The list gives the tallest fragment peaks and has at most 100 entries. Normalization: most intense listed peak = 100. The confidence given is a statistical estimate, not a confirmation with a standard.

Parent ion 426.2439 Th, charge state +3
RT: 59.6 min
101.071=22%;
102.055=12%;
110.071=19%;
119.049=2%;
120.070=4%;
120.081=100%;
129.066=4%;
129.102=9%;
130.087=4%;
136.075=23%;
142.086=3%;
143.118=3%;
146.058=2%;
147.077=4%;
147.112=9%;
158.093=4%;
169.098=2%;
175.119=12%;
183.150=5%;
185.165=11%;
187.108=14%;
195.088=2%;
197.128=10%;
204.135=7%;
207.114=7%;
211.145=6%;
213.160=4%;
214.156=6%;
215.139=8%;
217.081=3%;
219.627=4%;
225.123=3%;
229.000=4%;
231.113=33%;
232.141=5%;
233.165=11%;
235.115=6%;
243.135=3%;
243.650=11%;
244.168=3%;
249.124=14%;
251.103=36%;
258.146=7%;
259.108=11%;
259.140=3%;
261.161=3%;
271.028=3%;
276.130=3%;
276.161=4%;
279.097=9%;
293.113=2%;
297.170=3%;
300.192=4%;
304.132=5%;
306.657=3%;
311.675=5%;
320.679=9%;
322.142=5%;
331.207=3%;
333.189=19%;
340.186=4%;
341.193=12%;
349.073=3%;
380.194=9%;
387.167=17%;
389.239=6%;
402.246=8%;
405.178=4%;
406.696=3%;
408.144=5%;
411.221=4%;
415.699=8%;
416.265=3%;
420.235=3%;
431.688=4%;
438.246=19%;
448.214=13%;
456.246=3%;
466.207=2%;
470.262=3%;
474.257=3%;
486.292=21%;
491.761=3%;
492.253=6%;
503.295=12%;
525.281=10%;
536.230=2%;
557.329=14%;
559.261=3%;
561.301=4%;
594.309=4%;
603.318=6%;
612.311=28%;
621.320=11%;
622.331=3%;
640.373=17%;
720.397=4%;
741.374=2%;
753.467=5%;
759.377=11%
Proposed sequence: IK(+58.01)SSFVAPLEK, 0.75
Explained peaks: y1 +K = 147.112; y3 +LE = 389.239; y4 +P = 486.292; y4²⁺ = 243.650; y5 +A = 557.329; b2 +IK(+58.01) = 300.192; b4 +SS = 474.257; b5 +F = 621.320; b6 +V = 720.397; y1-H2O = 129.102; y1-NH3 = 130.087; y2-H2O = 258.146; b2-NH3²⁺ = 142.086; b4-H2O = 456.246; b5-H2O = 603.318; parent-H2O³⁺ = 420.235; int. SSF-H2O = 304.132; int. SSF = 322.142; int. PLE = 340.186; int. APLE = 411.221; E immonium = 102.055; F immonium = 120.081

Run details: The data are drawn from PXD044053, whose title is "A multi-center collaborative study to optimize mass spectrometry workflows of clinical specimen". The material is from Homo sapiens. The proteins had been digested by trypsin. Tandem mass spectra were obtained by HCD.